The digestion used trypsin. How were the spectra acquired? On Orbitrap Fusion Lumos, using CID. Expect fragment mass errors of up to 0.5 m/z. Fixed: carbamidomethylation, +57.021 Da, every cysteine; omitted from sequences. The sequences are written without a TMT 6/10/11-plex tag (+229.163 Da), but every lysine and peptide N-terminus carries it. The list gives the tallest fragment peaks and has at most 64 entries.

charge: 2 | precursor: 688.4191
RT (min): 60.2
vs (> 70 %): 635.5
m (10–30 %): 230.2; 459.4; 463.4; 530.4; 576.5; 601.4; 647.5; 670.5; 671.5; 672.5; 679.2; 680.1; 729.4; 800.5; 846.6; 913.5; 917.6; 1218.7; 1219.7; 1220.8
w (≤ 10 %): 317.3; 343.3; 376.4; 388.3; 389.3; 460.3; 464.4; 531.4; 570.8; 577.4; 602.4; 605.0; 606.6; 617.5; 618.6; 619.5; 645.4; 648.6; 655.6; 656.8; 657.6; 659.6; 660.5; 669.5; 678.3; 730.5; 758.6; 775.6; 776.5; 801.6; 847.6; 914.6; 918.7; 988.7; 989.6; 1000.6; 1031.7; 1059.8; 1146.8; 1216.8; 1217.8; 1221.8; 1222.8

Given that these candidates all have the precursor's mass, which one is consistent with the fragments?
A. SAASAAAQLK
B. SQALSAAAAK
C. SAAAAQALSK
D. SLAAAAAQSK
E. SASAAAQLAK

Select C (SAAAAQALSK).

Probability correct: 99%
Explained peaks: 317.3 b1 | 376.4 y1 | 388.3 b2 | 459.4 b3 | 460.3 b3 iso1 | 463.4 y2 | 464.4 y2 iso1 | 530.4 b4 | 531.4 b4 iso1 | 576.5 y3 | 577.4 y3 iso1 | 601.4 b5 | 602.4 b5 iso1 | 647.5 y4 | 648.6 y4 iso1 | 729.4 b6 | 730.5 b6 iso1 | 758.6 y5-17 | 775.6 y5 | 776.5 y5 iso1 | 800.5 b7 | 801.6 b7 iso1 | 846.6 y6 | 847.6 y6 iso1 | 913.5 b8 | 914.6 b8 iso1 | 917.6 y7 | 918.7 y7 iso1 | 988.7 y8 | 989.6 y8 iso1 | 1000.6 b9 | 1059.8 y9